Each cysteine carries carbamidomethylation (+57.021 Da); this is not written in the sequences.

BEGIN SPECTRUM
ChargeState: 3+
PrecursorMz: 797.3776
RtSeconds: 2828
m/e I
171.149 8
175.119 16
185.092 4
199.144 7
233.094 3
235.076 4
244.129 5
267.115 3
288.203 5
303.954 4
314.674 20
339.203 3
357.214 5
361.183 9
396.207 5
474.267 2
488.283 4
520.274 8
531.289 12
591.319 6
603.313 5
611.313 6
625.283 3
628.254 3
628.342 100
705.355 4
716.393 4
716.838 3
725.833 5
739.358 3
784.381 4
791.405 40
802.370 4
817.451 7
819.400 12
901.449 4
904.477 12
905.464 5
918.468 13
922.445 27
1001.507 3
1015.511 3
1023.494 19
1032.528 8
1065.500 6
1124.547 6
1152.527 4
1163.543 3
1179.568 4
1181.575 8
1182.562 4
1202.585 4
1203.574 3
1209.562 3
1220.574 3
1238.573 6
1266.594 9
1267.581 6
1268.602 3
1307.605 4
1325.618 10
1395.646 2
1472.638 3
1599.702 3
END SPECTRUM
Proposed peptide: KDLYANNVM[+15.9949]SGGTTMYPGIADR
Estimated confidence: firm, 99%
Also possible: none
Modified residues: oxidation on M9 | Monoisotopic mass: 2389.1042 Da | Precursor mass error: +2.8 ppm | Species: Mus musculus | Neutral mass: 2389.111 Da | Residues whose order the peaks leave open: K1-D2, A20-D21
Annotation: 628.34 (y6) | 791.41 (y7) | 922.45 (y8) | 314.67 (y6 2+) | 1023.49 (y9) | 175.12 (y1) | 918.47 (b8) | 531.29 (y5) | 819.40 (b7) | 1325.62 (y13) | 361.18 (y3) | 520.27 (b4) | 1065.50 (b9) | 1124.55 (y10) | 611.31 (y6-NH3) | 591.32 (b5) | 1238.57 (y12) | 357.21 (b3) | 396.21 (y7 2+) | 244.13 (b2) | 725.83 (b14-H2O 2+) | 802.37 (b7-NH3) | 1307.61 (y13-H2O) | 1202.59 (b12-CH4SO) | 705.36 (b6) | 235.08 (int. M[+15.9949]S) | 1152.53 (b10) | 901.45 (b8-NH3) | 1209.56 (b11) | 339.20 (b3-H2O) | 1472.64 (y14) | 1599.70 (b15) | 233.09 (int. TM) | 625.28 (b12-NH3 2+) | 1163.54 (y11-H2O) | 1001.51 (b9-CH4SO) | 1220.57 (y12-H2O) | 474.27 (y4)
Likely also present: VVESM[+15.9949]QSTLDAEIR (2+, m/z 797.39): 199.14 (b2) | 288.20 (y2) | 488.28 (y4) | 603.31 (y5) | 716.39 (y6) | 904.48 (y8) | 1032.53 (y9) | 1179.57 (y10) | 1266.59 (y11) | 1395.65 (y12)

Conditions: Source organism: Mus musculus. Proteolysis was carried out with trypsin. Mass spectrometer: Q Exactive HF. Fragmentation method: HCD.